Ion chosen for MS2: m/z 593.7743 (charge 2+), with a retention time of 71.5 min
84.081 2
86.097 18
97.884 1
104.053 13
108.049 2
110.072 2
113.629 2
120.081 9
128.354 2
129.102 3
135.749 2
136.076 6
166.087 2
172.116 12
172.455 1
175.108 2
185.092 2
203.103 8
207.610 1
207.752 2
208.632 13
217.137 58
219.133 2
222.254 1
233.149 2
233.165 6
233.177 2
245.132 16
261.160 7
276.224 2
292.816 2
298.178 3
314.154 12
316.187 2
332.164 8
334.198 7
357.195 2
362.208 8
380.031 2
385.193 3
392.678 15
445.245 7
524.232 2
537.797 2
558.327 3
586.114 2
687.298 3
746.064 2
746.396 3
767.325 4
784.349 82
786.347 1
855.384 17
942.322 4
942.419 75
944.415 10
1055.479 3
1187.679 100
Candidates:
1) MLSAPYMRSM, secure, 99%
Modifications: none
Molecular formula: C50H83N13O14S3
Precursor error: -0.3 ppm
Matched intensity: 57%
Backbone bonds with an ion: 5 of 9
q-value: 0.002
Precursor neutral mass: 1185.534 Da
Marked peaks:
ion	m/z
imm. L/I	86.097
imm. M	104.053
imm. Y	136.076
a2	217.137
b2	245.132
b3-H2O	314.154
b3	332.164
b4-H2O	385.193
y6++	392.678
y4	524.232
y5	687.298
y6-NH3	767.325
y6	784.349
y7	855.384
y8	942.419

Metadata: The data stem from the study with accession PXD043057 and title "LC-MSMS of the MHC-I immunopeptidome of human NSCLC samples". The biological source of the sample is Homo sapiens. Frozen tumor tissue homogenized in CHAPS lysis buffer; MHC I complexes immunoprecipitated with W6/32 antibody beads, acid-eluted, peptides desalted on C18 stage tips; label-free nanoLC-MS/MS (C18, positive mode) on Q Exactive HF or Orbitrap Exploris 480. The sample: material: lung tumor tissue; clinical group: non-small cell lung carcinoma; extract: MHC class I immunoprecipitation (W6/32), eluted peptides. Prep note: protease digestion skipped.